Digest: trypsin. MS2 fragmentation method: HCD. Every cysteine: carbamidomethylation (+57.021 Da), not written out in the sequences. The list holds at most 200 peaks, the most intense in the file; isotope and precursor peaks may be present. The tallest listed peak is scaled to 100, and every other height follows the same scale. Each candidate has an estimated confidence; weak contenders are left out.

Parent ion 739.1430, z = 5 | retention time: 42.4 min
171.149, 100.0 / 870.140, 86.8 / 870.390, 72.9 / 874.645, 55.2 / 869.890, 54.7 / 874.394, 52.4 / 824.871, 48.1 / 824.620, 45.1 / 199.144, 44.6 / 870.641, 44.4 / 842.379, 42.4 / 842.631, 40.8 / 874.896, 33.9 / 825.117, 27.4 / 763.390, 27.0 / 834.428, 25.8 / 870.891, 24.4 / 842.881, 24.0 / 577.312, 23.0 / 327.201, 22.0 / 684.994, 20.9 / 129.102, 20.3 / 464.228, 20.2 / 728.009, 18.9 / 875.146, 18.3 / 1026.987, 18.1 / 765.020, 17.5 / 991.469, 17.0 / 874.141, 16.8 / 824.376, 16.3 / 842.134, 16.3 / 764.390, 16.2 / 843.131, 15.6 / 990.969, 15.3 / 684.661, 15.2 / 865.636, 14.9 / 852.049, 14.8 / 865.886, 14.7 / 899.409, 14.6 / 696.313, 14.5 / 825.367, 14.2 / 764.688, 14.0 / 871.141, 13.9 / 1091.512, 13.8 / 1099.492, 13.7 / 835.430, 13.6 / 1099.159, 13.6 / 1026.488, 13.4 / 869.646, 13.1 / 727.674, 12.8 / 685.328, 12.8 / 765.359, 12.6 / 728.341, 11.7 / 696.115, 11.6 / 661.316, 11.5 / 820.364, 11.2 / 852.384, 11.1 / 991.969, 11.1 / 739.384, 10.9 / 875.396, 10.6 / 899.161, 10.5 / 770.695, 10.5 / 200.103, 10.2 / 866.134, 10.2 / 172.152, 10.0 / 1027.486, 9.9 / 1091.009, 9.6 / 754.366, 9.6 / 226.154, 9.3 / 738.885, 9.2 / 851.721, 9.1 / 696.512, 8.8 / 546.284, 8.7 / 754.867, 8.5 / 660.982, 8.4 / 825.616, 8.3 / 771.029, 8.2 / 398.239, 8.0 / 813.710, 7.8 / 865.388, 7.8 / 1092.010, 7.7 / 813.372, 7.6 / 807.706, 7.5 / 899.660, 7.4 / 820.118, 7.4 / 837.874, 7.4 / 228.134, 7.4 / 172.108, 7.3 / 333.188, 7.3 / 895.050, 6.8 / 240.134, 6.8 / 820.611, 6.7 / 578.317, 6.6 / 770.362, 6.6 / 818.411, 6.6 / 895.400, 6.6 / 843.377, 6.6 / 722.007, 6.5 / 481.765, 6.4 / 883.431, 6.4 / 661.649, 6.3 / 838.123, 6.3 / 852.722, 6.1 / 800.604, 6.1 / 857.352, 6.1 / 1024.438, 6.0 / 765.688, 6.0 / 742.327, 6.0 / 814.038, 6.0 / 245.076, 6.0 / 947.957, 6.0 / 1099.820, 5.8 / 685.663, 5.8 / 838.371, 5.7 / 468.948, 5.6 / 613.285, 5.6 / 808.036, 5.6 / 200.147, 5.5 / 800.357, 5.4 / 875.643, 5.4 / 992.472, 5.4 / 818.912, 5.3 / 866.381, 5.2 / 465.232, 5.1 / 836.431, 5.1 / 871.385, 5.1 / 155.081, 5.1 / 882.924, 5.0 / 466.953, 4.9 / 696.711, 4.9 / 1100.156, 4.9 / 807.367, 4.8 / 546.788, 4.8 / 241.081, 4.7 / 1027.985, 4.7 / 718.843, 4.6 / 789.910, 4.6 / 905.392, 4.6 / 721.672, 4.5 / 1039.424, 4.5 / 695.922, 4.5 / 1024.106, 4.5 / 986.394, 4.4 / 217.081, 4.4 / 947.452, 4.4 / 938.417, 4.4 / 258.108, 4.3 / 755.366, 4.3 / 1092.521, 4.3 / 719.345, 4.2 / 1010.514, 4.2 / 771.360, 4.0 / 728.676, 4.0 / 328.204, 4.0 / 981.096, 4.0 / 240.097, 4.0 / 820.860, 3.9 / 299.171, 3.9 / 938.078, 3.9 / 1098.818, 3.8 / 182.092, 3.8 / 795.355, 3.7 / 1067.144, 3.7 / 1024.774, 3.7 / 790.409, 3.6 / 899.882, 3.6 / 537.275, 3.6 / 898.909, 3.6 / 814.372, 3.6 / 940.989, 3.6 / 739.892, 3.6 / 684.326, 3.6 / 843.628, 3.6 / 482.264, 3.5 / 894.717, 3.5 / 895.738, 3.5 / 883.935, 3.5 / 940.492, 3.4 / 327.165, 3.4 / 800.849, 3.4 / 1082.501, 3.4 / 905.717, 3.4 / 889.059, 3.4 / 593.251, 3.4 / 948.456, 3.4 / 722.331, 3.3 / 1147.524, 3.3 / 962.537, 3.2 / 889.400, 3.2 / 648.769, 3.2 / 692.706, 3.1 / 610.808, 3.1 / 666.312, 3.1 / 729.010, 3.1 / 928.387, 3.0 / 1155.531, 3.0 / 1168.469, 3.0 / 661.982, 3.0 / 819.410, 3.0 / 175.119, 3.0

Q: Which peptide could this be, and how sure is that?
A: VVQAPKEEEEDEQEASEEKASEEEKAWLMASR
Match confidence: 0.99

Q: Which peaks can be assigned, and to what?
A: 171.15 a2; 199.14 b2; 763.39 y6; 834.43 y7; 577.31 y5; 327.20 b3; 684.99 y18+++ M+1; 464.23 y4; 728.01 y19+++ M+1; 1026.99 y18++ M+1; 991.47 y17++ M+1; 764.39 y6 M+1; 990.97 y17++; 684.66 y18+++; 852.05 y22+++ M+1; 1091.51 y19++ M+1; 1099.49 y28+++ M+2; 835.43 y7 M+1; 1099.16 y28+++ M+1; 1026.49 y18++; 727.67 y19+++; 685.33 y18+++ M+2; 728.34 y19+++ M+2; 661.32 y17+++ M+1; 852.38 y22+++ M+2; 991.97 y17++ M+2; 770.70 y20+++ M+1; 172.15 a2 M+1; 1027.49 y18++ M+2; 1091.01 y19++; 754.37 y13++; 851.72 y22+++; 546.28 y9++; 754.87 y13++ M+1; 660.98 y17+++; 771.03 y20+++ M+2; 398.24 b4; 813.71 y21+++ M+1; 1092.01 y19++ M+2; 813.37 y21+++; 333.19 y3; 578.32 y5 M+1; 770.36 y20+++; 818.41 y14++; 481.77 y8++; 883.43 y15++ M+1; 661.65 y17+++ M+2; 852.72 y22+++ M+3; 742.33 PKEEEE internal; 814.04 y21+++ M+2; 947.96 y16++ M+1; 1099.82 y28+++ M+3; 685.66 y18+++ M+3; 613.29 PKEEE internal; 200.15 b2 M+1; 992.47 y17++ M+3; 818.91 y14++ M+1; 465.23 y4 M+1; 836.43 y7 M+2; 882.92 y15++; 546.79 y9++ M+1; 1027.99 y18++ M+3; 718.84 y12++; 947.45 y16++; 755.37 y13++ M+2; 1092.52 y19++ M+3; 719.35 y12++ M+1; 1010.51 b9; 771.36 y20+++ M+3; 728.68 y19+++ M+3; 328.20 b3 M+1; 299.17 VQA internal; 1098.82 y28+++; 814.37 y21+++ M+3; 482.26 y8++ M+1; 883.94 y15++ M+2; 1082.50 y19-NH3++; 948.46 y16++ M+2; 610.81 y10++; 661.98 y17+++ M+3; 819.41 y14++ M+2; 175.12 y1

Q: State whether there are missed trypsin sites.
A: The sequence shows 3: after K6, K19 and K25.

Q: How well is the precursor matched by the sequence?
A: From the calculated m/z, 739.1441, an error of -1.5 ppm follows.

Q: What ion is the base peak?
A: You are looking at a2 at m/z 171.149, which corresponds to the first 2 residues (VV), charge 1+, minus CO.